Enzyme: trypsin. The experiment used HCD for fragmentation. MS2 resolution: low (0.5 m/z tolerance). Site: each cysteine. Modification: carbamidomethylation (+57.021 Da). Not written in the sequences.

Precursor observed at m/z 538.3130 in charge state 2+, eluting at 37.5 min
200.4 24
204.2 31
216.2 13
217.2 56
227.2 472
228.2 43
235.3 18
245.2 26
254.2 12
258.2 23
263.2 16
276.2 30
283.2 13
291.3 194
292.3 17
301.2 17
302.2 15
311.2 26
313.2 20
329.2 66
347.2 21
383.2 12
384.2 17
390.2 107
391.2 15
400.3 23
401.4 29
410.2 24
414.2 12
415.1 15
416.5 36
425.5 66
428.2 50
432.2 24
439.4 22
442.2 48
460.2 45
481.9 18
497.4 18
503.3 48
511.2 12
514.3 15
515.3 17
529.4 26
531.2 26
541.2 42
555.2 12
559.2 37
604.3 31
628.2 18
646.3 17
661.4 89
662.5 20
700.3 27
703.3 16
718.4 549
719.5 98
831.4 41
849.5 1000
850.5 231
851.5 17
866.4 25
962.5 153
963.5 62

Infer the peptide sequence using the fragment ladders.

From precursor m/z 538.3130 and charge 2+, the neutral mass comes to 1074.611 Da.

Stepping through the y ions from the C-terminus, beginning from water plus a proton (19.018):
y2 204.2: +185.2 = a gap that may be A + N, or G + K/Q (this step gives no order)
y3 291.3: +87.1 = S
y4 390.2: +98.9 = V
y5 503.3: +113.1 = L/I
y6 604.3: +101.0 = T
y7 661.4: +57.1 = G
y8 718.4: +57.0 = G
y9 849.5: +131.1 = M
y10 962.5: +113.0 = L/I
Last y -> MH+ (whole peptide): 113.1 = L/I

Together the steps give LLMGGTLVS<185.2>, with each open stretch written as its mass. Leu and Ile weigh the same, so both are written L.

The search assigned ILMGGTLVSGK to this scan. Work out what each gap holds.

GK accounts for the 185.2 gap (calc. 185.116).
Peptide mass: 1074.611 Da (calculated).

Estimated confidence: firm, 99%
Labelled peaks: 849.5 (y9), 718.4 (y8), 227.2 (b2), 850.5 (y9 M+1), 291.3 (y3), 962.5 (y10), 390.2 (y4), 719.5 (y8 M+1), 661.4 (y7), 963.5 (y10 M+1), 503.3 (y5), 831.4 (y9-H2O), 604.3 (y6), 204.2 (y2), 700.3 (y8-H2O), 529.4 (p-H2O^2), 662.5 (y7 M+1), 391.2 (y4 M+1)